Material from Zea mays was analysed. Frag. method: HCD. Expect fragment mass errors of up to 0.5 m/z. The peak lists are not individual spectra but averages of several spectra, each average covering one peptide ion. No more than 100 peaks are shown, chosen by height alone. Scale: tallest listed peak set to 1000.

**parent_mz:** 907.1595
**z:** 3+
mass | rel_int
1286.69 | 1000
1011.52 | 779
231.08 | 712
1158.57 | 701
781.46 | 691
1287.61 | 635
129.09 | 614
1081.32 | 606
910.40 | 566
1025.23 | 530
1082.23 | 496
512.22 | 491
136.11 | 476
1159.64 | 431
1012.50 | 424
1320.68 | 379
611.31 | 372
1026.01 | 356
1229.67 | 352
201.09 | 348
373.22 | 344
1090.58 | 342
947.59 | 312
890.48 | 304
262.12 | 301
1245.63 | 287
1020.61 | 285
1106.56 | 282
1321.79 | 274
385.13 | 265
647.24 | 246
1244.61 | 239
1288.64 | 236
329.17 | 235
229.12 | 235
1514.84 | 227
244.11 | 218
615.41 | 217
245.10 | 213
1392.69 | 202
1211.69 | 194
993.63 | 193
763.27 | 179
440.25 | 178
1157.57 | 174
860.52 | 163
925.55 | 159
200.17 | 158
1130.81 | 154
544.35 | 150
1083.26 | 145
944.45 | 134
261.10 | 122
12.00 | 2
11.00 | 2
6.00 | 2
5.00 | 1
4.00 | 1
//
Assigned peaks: y2 = 262.12; y4 = 512.22; y5 = 611.31; y7 = 781.46; y8 = 910.40; y9 = 1011.52; y10 = 1158.57; y11 = 1229.67; y11++ = 615.41; y12 = 1286.69; y14 = 1514.84; y20++ = 1081.32; y23++ = 1245.63; b2 = 231.08; b6++ = 329.17; b8 = 860.52; b10 = 1106.56; b12 = 1320.68; y2-H2O = 244.11; y11-H2O = 1211.69; y9 isotope = 1012.50; y10 isotope = 1159.64; y12 isotope = 1287.61; b12 isotope = 1321.79
Top hit: VMSIKPFGVFVDIGAFTEGLVHISR
Assignment confidence: 0.99
Calculated mass: 2718.4567 Da
Order not fixed by the main ion series: V1-M2, S3-K5, F7-G8, V9-F10, G19-L20, H22-I23, S24-R25